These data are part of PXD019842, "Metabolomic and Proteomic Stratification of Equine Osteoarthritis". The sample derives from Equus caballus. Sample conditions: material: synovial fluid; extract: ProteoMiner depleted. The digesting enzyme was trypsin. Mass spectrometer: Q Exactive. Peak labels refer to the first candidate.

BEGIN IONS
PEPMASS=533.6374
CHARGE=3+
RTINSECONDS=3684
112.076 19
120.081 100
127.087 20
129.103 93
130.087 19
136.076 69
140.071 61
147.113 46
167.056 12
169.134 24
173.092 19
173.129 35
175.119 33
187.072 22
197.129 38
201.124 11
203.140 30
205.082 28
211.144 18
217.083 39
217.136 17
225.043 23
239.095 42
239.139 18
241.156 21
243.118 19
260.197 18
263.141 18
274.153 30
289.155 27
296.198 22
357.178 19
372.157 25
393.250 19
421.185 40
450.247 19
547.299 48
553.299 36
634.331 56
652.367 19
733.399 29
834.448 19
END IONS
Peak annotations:
- y1 +R, 175.119
- y3 +FQ, 450.247
- y4 +P, 547.299
- y4++, 274.153
- y5 +S, 634.331
- y6 +V, 733.399
- y7 +T, 834.448
- b2 +PV, 197.129
- b3 +V, 296.198
- b5 +QE, 553.299
- b6 +V, 652.367
- a2, 169.134
- int VQE, 357.178
- immonium F, 120.081
Candidate: PVVQEVLTVSPFQR
Chance of being right: 0.99
PTMs: none | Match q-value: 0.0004 | From protein: Complement component C6 (C6, A0A5F5PZ48) | Taxon: Equus caballus | Precursor neutral mass: 1597.890 Da | Residues whose order the peaks leave open: P1-V2, Q4-E5, F12-Q13